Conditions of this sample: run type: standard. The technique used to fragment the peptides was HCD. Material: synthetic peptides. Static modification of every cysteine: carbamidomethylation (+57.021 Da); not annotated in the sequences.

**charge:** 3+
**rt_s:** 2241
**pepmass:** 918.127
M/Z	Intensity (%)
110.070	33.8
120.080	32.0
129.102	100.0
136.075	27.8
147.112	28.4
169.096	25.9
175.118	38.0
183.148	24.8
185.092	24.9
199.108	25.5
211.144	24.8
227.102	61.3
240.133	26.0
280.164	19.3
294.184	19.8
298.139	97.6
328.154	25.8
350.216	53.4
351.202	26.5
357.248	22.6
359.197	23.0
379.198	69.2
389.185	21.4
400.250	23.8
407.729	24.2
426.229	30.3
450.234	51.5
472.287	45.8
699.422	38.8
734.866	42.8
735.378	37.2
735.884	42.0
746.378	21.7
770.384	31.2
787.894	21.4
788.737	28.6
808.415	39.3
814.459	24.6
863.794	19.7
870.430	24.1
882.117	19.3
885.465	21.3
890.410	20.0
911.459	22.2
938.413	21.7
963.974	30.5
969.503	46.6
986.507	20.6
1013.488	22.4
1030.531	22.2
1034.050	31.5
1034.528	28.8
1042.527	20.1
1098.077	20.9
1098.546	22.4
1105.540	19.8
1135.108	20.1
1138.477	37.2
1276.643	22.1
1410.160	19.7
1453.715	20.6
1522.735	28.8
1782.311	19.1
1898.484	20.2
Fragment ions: 175.118 = y1, 472.287 = y4, 699.422 = y6, 350.216 = y6^2, 814.459 = y7, 407.729 = y7^2, 1030.531 = y9, 735.884 = y13^2, 911.459 = y8-H2O, 1013.488 = y9-NH3, 1453.715 = y13-NH3, 379.198 = b4-NH3, 450.234 = b5-NH3, 808.415 = b8-NH3, 298.139 = internal-PAE
Peptide call: QGLPAEKTPSLCPELTTDDARPLSR, probable, 90%
Matched intensity: 31%
Measured neutral mass: 2751.359 Da